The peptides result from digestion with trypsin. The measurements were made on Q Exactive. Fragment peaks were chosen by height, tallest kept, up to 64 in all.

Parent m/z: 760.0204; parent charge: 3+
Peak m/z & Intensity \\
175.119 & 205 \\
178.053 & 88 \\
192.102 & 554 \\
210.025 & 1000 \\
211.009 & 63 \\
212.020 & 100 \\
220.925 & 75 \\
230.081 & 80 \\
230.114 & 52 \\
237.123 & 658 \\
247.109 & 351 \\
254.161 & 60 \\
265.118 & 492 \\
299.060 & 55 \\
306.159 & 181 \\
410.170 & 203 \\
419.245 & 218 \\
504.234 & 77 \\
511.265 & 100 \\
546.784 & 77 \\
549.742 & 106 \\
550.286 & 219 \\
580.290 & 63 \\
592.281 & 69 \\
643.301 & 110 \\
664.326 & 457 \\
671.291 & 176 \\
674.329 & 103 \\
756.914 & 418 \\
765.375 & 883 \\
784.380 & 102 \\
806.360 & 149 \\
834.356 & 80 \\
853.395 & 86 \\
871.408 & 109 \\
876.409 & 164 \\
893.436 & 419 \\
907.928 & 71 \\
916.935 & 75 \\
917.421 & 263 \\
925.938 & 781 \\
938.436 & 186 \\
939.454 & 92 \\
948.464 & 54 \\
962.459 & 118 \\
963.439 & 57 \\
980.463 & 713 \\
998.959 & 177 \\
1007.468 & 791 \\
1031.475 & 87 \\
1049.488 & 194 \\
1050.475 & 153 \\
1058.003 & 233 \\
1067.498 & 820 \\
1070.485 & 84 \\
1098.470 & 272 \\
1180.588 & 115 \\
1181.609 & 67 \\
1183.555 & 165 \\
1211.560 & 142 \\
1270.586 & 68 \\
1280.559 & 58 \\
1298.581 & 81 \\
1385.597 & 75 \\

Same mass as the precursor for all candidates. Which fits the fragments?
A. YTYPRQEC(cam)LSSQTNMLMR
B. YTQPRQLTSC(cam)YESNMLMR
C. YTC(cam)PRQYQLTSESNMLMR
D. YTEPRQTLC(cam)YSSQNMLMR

Answer: A

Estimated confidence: 0.99
Fragment ions:
y1	175.119
int QT	230.114
a2	237.123
b2-H2O	247.109
int PR	254.161
b2	265.118
y2	306.159
b3-H2O	410.170
y3	419.245
int PRQE	511.265
b8²⁺	549.742
y4	550.286
y5	664.326
int PRQEC(cam)	671.291
y6	765.375
int PRQEC(cam)L	784.380
y7-NH3	876.409
y7	893.436
y15-H2O²⁺	916.935
y15-NH3²⁺	917.421
y15²⁺	925.938
b7	938.436
y8-H2O	962.459
y8-NH3	963.439
y8	980.463
y16-NH3²⁺	998.959
y16²⁺	1007.468
y9-H2O	1049.488
y9-NH3	1050.475
y17²⁺	1058.003
y9	1067.498
b8	1098.470
y10	1180.588
a9	1183.555
b9	1211.560
a10	1270.586
b10-H2O	1280.559
b10	1298.581
b11	1385.597